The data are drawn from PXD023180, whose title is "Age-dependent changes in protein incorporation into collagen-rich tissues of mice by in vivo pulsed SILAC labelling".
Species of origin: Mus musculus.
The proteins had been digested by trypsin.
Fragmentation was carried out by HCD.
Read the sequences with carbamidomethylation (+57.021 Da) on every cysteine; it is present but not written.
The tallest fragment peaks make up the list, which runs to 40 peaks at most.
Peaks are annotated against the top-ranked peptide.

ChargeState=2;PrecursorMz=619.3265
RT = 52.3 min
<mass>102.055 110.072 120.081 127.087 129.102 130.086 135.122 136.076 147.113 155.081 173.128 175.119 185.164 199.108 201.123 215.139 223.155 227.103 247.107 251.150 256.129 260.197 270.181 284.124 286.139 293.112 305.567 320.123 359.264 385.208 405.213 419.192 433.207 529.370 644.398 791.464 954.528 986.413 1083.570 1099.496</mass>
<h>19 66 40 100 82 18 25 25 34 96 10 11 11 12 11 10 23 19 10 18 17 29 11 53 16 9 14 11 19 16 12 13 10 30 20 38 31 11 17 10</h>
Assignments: 147.113 (y1), 260.197 (y2), 359.264 (y3), 529.370 (y5), 644.398 (y6), 791.464 (y7), 954.528 (y8), 1083.570 (y9), 155.081 (b2), 284.124 (b3), 129.102 (y1-H2O), 130.086 (y1-NH3), 127.087 (a2), 256.129 (a3), 199.108 (int(PE-CO)), 227.103 (int(PE)), 270.181 (int(GLV)), 286.139 (int(DGL)), 293.112 (int(EY)), 320.123 (int(FDG)), 385.208 (int(DGLV)), 433.207 (int(FDGL)), 102.055 (imm(E)), 120.081 (imm(F)), 136.076 (imm(Y))
Candidate: GPEYFDGLVIK [high]
PTMs: none
Elemental formula: C59H88N12O17
Calculated mass: 1236.6390 Da
Precursor mass error: -0.5 ppm
Share of listed intensity explained: 75%
Bonds covered: 8 of 10
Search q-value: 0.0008
Taxon: Mus musculus
Termini: one end was not made by the enzyme
Stretches of unproven order: G1-P2, G7-L8